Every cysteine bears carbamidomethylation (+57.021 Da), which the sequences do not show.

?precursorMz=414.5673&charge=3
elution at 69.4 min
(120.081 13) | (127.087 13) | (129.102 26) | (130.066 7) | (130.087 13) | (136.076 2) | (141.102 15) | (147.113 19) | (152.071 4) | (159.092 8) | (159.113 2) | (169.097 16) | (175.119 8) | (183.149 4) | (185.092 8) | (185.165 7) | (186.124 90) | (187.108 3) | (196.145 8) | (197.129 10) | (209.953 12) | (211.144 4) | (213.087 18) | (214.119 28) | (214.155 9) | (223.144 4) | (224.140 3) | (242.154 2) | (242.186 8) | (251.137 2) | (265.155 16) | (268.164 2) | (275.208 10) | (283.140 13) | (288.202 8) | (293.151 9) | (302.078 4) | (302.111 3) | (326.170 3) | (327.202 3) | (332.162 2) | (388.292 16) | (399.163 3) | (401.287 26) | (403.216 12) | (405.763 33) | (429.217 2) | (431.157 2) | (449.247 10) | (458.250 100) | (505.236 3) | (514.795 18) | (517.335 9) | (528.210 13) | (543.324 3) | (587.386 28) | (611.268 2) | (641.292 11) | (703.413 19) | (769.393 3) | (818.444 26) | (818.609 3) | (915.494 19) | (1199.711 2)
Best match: NVLPDWELKK (0.99)
PTMs: none; Calculated mass: 1240.6816 Da; Precursor mass error: -1.2 ppm; Intensity explained: 62%; Bonds covered: 8 of 9; Order taken from the database: N1-V2
Marked peaks:
129.10  y1-H2O
130.09  y1-NH3
147.11  y1
159.09  W immonium
183.15  LP-CO internal
185.09  PD-CO internal
186.12  a2
211.14  LP internal
213.09  PD internal
214.12  b2
242.19  LK internal
275.21  y2
302.11  DW internal
326.17  LPD internal
327.20  b3
388.29  y3
399.16  PDW internal
429.22  WEL internal
431.16  DWE internal
449.25  y7-H2O++
458.25  y7++
514.80  y8++
517.34  y4
528.21  PDWE internal
641.29  PDWEL internal
703.41  y5
769.39  PDWELK internal
818.44  y6
915.49  y7

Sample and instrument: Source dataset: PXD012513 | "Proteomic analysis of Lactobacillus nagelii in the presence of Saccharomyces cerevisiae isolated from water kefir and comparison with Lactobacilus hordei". Recorded for this sample: organism: Liquorilactobacillus hordei; strain: TMW 1.1822; material: whole culture cells; treatment: none (single culture); time: 10 hour; medium: water kefir medium. Digestion was done with trypsin. Instrument = Q Exactive HF; fragmentation = HCD.